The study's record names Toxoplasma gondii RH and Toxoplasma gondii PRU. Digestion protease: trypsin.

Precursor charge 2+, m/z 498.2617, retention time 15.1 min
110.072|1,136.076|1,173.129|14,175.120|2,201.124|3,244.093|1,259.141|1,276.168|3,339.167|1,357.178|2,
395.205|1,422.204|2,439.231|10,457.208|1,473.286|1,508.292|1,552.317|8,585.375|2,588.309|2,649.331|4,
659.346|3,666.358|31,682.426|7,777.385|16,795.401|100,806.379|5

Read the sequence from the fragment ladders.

The uncharged mass of the precursor at m/z 498.2617 (2+) is 994.509 Da.

The y series is read from the C-terminus and starts from water plus a proton (19.018):
y1 175.120: +156.102 = R
y2 276.168: +101.048 = T
y3 439.231: +163.063 = Y
y4 552.317: +113.086 = L/I
y5 666.358: +114.041 = N
y6 795.401: +129.043 = E
MH+ minus the last y ion: 200.12 = a gap that fits L/I + S, or T + V (order open)

Putting the steps together: {200.12}ENLYTR. This is not a full sequence. Any L could be I.

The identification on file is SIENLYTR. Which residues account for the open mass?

Gap 200.12 -> SI (200.116)
Peptide mass: 994.508 Da (calculated).

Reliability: secure, 99%
Peak labels:
Imm-Y	136.076
a2	173.129
y1	175.120
b2	201.124
int. EN	244.093
y2-NH3	259.141
y2	276.168
int. IEN-H2O	339.167
int. IEN	357.178
y3-NH3	422.204
y3	439.231
y4	552.317
y5-NH3	649.331
y5	666.358
y6-H2O	777.385
y6	795.401
Looks chimeric with: HGSIIYHPSLLPR, 3+, precursor 497.28. Ions: b4 395.205, b5 508.292, y5 585.375, y6 682.426